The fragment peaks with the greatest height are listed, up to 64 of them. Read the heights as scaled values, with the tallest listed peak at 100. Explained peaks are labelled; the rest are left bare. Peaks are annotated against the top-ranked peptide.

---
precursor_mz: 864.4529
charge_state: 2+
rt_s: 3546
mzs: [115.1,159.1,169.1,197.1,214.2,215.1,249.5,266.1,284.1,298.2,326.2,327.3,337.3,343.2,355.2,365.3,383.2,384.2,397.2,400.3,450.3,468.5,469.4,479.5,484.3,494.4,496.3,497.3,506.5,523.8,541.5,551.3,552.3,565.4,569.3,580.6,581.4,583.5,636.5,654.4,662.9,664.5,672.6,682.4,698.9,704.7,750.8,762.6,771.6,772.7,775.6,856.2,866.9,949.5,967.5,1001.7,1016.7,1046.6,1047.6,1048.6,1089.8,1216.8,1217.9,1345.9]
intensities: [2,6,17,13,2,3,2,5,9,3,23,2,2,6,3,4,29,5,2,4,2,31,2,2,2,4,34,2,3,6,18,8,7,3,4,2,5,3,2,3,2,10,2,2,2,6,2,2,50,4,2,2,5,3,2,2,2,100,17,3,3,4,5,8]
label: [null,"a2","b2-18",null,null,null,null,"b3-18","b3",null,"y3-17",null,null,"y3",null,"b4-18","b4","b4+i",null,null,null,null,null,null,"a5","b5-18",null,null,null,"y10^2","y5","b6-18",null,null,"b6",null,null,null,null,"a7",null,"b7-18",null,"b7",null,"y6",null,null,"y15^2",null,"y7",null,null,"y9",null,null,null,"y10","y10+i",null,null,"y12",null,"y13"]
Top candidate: SVPVEGIPSSAYPTPAR
Chance of being right: 0.99
Calculated monoisotopic mass: 1726.8890 Da; Precursor error: +1.3 ppm; Share of listed intensity explained: 67%; Bonds covered: 11 of 16; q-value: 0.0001; From protein: dTDP-4-dehydrorhamnose reductase (rfbD, A0AAX3WPJ2); Protein positions: 239-255; Neutral mass: 1726.891 Da

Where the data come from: Origin (species): Methylorubrum extorquens PA1. The sample: strain: PA1; material: bacterial cells. Enzyme used for proteolysis: trypsin. Mass spectrometer Orbitrap Fusion, fragmentation HCD. Fragment m/z values are accurate only to about 0.5.